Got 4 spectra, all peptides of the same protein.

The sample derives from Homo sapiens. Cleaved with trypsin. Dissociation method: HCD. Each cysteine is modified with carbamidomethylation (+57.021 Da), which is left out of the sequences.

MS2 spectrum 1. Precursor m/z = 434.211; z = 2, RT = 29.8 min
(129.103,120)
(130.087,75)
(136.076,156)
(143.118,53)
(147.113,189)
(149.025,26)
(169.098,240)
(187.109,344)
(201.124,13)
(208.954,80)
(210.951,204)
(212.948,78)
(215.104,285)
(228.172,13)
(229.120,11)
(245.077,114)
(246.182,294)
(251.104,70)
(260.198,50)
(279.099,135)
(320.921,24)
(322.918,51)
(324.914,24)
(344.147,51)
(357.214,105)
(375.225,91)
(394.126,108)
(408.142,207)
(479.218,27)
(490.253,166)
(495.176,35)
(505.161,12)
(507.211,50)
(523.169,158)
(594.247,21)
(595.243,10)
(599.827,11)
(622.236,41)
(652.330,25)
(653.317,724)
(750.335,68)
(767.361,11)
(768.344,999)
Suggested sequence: VDYDQ(deam)VK (0.99)
Labelled peaks:
mz,ion
129.103,y1-H2O
130.087,y1-NH3
136.076,immonium Y
147.113,y1
187.109,a2
201.124,int Q(deam)V-CO
215.104,b2
228.172,y2-H2O
229.120,int Q(deam)V
245.077,int DQ(deam)
246.182,y2
251.104,int DY-CO
279.099,int DY
344.147,int DQ(deam)V
357.214,y3-H2O
375.225,y3
394.126,int DYD
408.142,int YDQ(deam)
490.253,y4
507.211,int YDQ(deam)V
523.169,int DYDQ(deam)
594.247,a5
622.236,b5
653.317,y5
750.335,y6-H2O
768.344,y6

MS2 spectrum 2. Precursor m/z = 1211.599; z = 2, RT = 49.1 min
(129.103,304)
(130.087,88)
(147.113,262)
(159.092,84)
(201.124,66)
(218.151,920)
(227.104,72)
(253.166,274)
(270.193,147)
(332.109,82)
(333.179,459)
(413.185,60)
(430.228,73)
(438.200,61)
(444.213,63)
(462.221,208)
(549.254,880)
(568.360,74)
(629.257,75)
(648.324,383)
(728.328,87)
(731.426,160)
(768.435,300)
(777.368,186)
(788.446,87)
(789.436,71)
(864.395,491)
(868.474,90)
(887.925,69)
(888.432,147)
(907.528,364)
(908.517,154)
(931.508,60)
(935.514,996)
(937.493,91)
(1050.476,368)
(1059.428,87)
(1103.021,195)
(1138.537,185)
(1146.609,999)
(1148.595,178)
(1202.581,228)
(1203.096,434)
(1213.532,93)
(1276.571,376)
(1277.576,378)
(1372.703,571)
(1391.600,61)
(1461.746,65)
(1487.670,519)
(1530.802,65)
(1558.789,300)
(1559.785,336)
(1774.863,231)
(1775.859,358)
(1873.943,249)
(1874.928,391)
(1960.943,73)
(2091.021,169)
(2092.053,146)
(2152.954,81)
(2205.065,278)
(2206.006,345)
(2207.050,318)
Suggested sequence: IRLGQYGFPNPEWSEVSEDAK (0.99)
Labelled peaks:
mz,ion
129.103,y1-H2O
130.087,y1-NH3
147.113,y1
159.092,immonium W
201.124,y2-NH3
218.151,y2
227.104,int PE
253.166,b2-NH3
270.193,b2
332.109,int SED
333.179,y3
413.185,int PEW
438.200,int PNPE
444.213,y4-H2O
462.221,y4
549.254,y5
568.360,b5
629.257,int PEWSE
648.324,y6
728.328,int PEWSEV
731.426,b6
777.368,y7
788.446,b7
864.395,y8
887.925,b15++
935.514,b8
1050.476,y9
1103.021,b19++
1138.537,b20++
1146.609,b10
1202.581,precursor-H2O++
1276.571,y11
1277.576,y11 iso1
1372.703,b12
1487.670,y13
1530.802,a13
1558.789,b13
1559.785,b13 iso1
1774.863,b15
1775.859,b15 iso1
1873.943,b16
1960.943,b17

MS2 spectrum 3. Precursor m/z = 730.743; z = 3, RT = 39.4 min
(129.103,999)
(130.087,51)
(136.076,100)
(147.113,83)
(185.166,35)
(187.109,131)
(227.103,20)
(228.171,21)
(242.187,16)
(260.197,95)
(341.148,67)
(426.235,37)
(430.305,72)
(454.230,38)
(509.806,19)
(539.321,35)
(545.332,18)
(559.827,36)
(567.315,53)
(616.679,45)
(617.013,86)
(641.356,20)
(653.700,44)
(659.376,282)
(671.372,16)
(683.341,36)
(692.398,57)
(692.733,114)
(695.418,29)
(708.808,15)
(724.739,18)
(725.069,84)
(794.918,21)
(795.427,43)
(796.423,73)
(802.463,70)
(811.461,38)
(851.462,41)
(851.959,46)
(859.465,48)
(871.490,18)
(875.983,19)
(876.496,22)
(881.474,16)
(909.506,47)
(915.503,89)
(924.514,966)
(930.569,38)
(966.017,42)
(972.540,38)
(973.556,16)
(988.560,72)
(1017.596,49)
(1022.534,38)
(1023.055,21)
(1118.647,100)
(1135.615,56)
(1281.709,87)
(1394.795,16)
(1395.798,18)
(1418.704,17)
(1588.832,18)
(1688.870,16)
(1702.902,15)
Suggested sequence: DVKPENLLYTSKEKDAVLK (0.99)
Labelled peaks:
mz,ion
129.103,y1-H2O
130.087,y1-NH3
136.076,immonium Y
147.113,y1
187.109,a2
227.103,int PE
228.171,int VK
242.187,y2-H2O
260.197,y2
341.148,int PEN
430.305,y4
454.230,int PENL
545.332,y5
559.827,y10++
567.315,int PENLL
616.679,y16+++
617.013,y16+++ iso1
641.356,y11++
659.376,y17+++
683.341,b6
692.398,y18+++
692.733,y18+++ iso1
724.739,precursor-H2O+++
725.069,precursor-NH3+++
796.423,b7
802.463,y7
811.461,y14++
875.983,y15++
909.506,b8
915.503,y16-H2O++
924.514,y16++
930.569,y8
966.017,b17++
988.560,y17++
1017.596,y9
1118.647,y10
1281.709,y11
1394.795,y12
1395.798,y12 iso1

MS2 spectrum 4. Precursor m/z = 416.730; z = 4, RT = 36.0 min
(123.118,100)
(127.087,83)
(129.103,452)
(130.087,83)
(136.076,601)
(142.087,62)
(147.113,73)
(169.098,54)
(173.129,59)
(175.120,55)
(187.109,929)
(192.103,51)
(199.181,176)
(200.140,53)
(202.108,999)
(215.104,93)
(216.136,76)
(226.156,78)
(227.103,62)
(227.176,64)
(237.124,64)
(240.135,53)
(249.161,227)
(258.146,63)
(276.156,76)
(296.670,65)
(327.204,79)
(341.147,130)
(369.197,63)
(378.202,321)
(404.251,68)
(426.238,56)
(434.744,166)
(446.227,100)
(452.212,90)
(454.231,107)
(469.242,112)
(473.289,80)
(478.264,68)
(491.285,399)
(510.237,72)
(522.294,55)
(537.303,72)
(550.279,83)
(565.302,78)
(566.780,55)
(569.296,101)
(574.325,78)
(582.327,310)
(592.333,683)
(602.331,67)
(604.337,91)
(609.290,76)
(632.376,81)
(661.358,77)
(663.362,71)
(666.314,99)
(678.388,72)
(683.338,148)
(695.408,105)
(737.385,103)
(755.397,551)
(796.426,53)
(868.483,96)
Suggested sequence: DVKPENLLYTSKEK (0.99)
Labelled peaks:
mz,ion
129.103,y1-H2O
130.087,y1-NH3
136.076,immonium Y
147.113,y1
187.109,a2
199.181,int LL-CO
215.104,b2
216.136,int SK
226.156,int KP
227.103,int PE
227.176,int LL
258.146,y2-H2O
276.156,y2
296.670,y5++
341.147,int PEN
369.197,y6-H2O++
378.202,y6++
404.251,y3
434.744,y7++
446.227,int TSKE
454.231,int PENL
469.242,int KPEN
491.285,y4
569.296,b5
574.325,y5-H2O
592.333,y5
661.358,y11++
666.314,b6-NH3
683.338,b6
737.385,y6-H2O
755.397,y6
796.426,b7
868.483,y7

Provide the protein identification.
MAP kinase-activated protein kinase 3 (MAPKAPK3, Q16644).

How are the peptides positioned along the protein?
DVKPENLLYTSKEK (166-179), DVKPENLLYTSKEKDAVLK (166-184), IRLGQYGFPNPEWSEVSEDAK (258-278), VDYDQVK (344-350).

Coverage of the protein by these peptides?
47 of 382 residues (12%).